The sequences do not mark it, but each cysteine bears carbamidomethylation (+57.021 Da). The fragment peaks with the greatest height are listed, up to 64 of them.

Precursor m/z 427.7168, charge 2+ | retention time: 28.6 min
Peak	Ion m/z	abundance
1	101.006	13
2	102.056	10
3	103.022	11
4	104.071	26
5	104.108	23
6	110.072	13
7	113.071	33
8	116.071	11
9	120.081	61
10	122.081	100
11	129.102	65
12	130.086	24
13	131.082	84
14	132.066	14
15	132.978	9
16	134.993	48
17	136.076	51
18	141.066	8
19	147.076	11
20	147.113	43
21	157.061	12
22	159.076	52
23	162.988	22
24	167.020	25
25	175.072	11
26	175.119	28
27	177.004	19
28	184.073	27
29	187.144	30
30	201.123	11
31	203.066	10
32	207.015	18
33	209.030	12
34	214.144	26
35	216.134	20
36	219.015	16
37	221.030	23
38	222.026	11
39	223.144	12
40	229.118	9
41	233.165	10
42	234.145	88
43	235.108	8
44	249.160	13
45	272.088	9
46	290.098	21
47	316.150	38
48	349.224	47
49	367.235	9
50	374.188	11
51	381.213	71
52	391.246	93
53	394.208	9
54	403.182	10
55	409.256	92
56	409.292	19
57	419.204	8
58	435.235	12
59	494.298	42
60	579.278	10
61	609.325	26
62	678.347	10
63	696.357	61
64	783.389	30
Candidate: ASSDLFSK, 99%
Mods: none
Monoisotopic mass: 853.4181 Da
Precursor error: +1.1 ppm
Bonds covered: 7 of 7
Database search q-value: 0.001
Protein: Methylmalonyl-CoA epimerase, mitochondrial (BOX15_Mlig004497g1, A0A267EKD3)
Precursor neutral mass: 853.419 Da
Order not shown by the fragments: none
Peak assignments: 120.08 = imm F, 129.10 = y1-H2O, 130.09 = y1-NH3, 131.08 = a2, 141.07 = b2-H2O, 147.11 = y1, 159.08 = b2, 216.13 = y2-H2O, 234.15 = y2, 272.09 = internal SSD-H2O, 290.10 = internal SSD, 316.15 = internal SDL, 381.21 = y3, 403.18 = internal SSDL, 419.20 = prec-NH3²⁺, 494.30 = y4, 609.33 = y5, 678.35 = y6-H2O, 696.36 = y6, 783.39 = y7

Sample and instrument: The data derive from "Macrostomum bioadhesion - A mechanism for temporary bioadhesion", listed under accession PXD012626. Sample from Macrostomum lignano. Sample details: strain: DV1. Digestion of the proteins employed trypsin. Instrument: Q Exactive; fragmentation: HCD.